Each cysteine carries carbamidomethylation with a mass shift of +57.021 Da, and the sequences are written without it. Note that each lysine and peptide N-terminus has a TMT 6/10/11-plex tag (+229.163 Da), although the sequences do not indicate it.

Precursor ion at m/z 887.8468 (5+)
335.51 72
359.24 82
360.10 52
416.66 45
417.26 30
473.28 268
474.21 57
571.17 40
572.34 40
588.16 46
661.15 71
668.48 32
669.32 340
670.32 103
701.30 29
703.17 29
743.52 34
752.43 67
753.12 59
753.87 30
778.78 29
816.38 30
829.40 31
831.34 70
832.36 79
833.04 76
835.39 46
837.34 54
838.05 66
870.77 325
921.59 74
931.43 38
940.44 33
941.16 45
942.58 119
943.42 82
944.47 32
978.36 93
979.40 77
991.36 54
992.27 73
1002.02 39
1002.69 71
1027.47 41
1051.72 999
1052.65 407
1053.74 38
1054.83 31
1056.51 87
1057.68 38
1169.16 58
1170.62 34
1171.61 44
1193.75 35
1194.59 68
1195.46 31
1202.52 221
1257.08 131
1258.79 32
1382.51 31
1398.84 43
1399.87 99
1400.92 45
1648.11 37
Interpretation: DAAGGWETFEMANHQQVPGMEM[Oxidation]VGIFSQPIVYPVPK [tentative]; else DAAGGWETFEMANHQQVPGM[Oxidation]EMVGIFSQPIVYPVPK [doubtful]
Species: Paratrimastix pyriformis; Neutral mass: 4434.198 Da
Peak assignments, assuming the first: 359.24 is y(1)-NH3, 416.66 is y(5)^2+, 473.28 is y(2), 474.21 is y(2) 13C, 669.32 is y(4), 670.32 is y(4) 13C, 752.43 is y(11)^2+, 832.36 is y(5), 837.34 is y(13)^2+, 931.43 is y(6), 1002.02 is b(16)^2+, 1051.72 is b(17)^2+

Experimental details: The biological material was derived from Paratrimastix pyriformis. The peptides result from digestion with trypsin. The instrument in this experiment was Orbitrap Fusion; ions were fragmented by CID. Fragments were measured at unit resolution, so match them within 0.5 m/z.